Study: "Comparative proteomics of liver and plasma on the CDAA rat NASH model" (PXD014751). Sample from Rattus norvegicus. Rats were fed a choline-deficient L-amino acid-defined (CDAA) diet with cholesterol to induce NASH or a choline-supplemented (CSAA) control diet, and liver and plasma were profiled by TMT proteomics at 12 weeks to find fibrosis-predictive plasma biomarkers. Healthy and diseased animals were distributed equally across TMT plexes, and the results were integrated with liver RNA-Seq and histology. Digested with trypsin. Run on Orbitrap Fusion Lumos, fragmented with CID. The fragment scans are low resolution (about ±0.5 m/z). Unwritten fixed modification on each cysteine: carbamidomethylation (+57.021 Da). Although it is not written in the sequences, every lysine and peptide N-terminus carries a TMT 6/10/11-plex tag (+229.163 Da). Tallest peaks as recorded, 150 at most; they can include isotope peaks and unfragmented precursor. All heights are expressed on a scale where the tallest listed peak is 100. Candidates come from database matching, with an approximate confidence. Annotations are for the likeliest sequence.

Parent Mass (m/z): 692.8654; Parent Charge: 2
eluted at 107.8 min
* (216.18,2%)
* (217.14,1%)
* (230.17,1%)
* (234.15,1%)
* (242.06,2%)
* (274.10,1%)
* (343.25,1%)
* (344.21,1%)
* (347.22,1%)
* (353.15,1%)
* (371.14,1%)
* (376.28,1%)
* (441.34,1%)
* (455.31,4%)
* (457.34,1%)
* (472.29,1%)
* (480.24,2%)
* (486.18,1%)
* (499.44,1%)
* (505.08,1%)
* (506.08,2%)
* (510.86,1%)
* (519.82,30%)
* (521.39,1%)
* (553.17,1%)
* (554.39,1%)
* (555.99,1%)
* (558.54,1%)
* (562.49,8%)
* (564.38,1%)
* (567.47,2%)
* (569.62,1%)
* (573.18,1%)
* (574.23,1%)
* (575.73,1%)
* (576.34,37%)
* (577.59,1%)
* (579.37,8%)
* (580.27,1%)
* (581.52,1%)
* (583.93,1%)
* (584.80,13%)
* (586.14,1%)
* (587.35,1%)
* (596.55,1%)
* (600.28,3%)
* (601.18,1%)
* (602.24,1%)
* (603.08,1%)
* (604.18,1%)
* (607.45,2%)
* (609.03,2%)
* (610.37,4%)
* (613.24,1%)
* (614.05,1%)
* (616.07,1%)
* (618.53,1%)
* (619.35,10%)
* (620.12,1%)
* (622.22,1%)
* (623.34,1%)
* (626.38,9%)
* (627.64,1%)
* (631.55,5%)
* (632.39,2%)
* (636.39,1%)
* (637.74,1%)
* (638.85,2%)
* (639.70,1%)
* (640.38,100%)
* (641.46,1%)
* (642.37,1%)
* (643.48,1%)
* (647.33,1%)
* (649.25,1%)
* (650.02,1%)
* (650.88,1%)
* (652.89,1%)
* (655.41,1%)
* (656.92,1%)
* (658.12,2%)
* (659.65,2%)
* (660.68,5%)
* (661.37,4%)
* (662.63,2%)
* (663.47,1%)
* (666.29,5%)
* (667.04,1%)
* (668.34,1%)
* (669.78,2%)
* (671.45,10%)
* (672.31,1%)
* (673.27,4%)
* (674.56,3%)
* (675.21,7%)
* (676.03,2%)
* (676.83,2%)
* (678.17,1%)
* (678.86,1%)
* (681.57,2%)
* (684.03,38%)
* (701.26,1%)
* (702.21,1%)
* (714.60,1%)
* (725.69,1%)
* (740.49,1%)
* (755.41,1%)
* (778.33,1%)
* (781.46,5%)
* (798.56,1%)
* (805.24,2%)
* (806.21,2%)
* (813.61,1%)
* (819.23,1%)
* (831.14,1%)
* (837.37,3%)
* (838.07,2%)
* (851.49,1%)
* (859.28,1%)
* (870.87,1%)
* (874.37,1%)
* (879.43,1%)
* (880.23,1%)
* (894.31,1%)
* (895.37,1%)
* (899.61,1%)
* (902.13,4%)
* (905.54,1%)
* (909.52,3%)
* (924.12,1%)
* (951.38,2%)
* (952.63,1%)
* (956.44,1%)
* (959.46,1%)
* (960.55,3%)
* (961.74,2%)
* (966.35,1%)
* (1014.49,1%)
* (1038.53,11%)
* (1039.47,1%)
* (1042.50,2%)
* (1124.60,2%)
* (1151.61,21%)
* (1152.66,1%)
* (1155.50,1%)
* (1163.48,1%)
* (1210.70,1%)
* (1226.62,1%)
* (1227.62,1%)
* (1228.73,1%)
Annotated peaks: 1042.50 [y9] | 480.24 [b2] | 579.37 [b3] | 666.29 [b4] | 781.46 [b5] | 909.52 [b6] | 455.31 [b6++] | 1038.53 [b7] | 519.82 [b7++] | 1151.61 [b8] | 576.34 [b8++] | 640.38 [b9++] | 216.18 [y2-H2O] | 684.03 [prec-H2O++] | 580.27 [b3 isotope] | 1039.47 [b7 isotope] | 1152.66 [b8 isotope]
Match: IHVSDQELQS - very strong
Calculated mass: 1383.7197 Da | Mass error: -2.5 ppm | Share of listed intensity explained: 55% | Backbone bonds with an ion: 9 of 9 | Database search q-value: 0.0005 | Species: Rattus norvegicus | Observed mass: 1383.716 Da | Peptide ends: one end was not made by the enzyme | Order taken from the database: none